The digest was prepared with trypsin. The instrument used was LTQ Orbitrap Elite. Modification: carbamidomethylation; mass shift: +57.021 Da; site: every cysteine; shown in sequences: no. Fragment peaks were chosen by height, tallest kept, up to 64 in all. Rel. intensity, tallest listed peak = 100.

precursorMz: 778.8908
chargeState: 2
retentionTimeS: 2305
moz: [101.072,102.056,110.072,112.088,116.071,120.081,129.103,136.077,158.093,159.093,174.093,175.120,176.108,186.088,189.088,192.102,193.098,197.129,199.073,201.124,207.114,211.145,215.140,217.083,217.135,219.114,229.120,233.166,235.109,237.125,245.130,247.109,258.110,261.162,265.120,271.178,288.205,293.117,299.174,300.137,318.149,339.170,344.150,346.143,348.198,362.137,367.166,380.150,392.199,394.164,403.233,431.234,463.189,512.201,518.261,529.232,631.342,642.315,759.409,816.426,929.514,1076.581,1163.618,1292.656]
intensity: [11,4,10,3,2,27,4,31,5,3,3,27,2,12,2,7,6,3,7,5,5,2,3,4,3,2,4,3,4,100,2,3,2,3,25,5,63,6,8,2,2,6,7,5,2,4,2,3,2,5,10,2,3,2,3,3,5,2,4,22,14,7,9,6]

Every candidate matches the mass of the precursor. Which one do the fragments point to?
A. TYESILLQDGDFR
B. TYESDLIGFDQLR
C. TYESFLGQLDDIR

Selected: C, TYESFLGQLDDIR.

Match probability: 0.99
Peaks accounted for: y1 (175.120), y2 (288.205), y3 (403.233), y4 (518.261), y5 (631.342), y6 (759.409), y7 (816.426), y8 (929.514), y9 (1076.581), y10 (1163.618), y11 (1292.656), b2 (265.120), b3 (394.164), y1-NH3 (158.093), y2-NH3 (271.178), b2-H2O (247.109), b4-H2O (463.189), a2 (237.125), internal-GQ (186.088), internal-ES-CO (189.088), internal-ES-H2O (199.073), internal-LD-CO (201.124), internal-SF-CO (207.114), internal-ES (217.083), internal-LD (229.120), internal-FL-CO (233.166), internal-SF (235.109), internal-FL (261.162), internal-YE (293.117), internal-LGQ (299.174), internal-LDD (344.150), internal-YES-H2O (362.137), internal-YES (380.150), imm(Q) (101.072), imm(E) (102.056), imm(R-NH3) (112.088), imm(F) (120.081), imm(Y) (136.077)